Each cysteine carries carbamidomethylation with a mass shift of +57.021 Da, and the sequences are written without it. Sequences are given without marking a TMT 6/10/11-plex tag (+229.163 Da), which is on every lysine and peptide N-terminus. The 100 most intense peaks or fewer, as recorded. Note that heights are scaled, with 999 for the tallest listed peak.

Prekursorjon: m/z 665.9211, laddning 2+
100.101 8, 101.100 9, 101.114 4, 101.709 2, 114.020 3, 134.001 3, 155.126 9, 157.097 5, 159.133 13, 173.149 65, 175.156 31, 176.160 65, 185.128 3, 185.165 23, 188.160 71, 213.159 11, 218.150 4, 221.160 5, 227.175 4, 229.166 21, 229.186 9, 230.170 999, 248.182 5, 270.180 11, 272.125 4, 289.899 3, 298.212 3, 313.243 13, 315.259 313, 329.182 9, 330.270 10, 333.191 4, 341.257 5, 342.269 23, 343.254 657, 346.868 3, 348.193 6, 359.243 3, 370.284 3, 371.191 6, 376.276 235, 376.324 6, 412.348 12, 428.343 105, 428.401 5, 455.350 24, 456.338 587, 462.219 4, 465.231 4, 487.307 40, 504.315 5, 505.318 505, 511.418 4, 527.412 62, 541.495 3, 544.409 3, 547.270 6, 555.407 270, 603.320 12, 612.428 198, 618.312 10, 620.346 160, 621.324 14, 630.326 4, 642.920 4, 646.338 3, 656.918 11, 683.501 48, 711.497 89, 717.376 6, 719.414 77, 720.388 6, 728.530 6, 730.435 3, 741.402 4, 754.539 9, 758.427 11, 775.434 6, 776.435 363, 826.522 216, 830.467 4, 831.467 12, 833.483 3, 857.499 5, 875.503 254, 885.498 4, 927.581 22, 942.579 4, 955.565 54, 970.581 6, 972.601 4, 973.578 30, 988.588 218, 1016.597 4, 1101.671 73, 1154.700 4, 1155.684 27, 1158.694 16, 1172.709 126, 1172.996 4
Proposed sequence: LLVGVDEK, probability 99%
Modified residues: only the fixed ones | Monoisotopic mass: 1329.8273 Da | Mass error: +0.2 ppm | Bond coverage: 7 of 7 | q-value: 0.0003 | Protein: ATP-citrate synthase (ACLY, P53396) | Position in protein: 152-159 | Neutral mass: 1329.828 Da
Marked peaks:
157.097 int. VG
185.165 int. LV-28
213.159 int. LV
230.170 tag ion
270.180 int. LVG
272.125 int. GVD
315.259 a1
343.254 b1
371.191 int. VGVD
376.276 y1
428.343 a2
456.338 b2
487.307 y2-18
505.318 y2
527.412 a3
555.407 b3
603.320 y3-17
612.428 b4
620.346 y3
656.918 p-18^2
683.501 a5
711.497 b5
719.414 y4
758.427 y5-18
776.435 y5
826.522 b6
857.499 y6-18
875.503 y6
955.565 b7
970.581 y7-18
988.588 y7

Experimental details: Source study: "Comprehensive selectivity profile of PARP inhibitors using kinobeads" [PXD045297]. Species of origin: Homo sapiens. Proteins were cut into peptides with trypsin.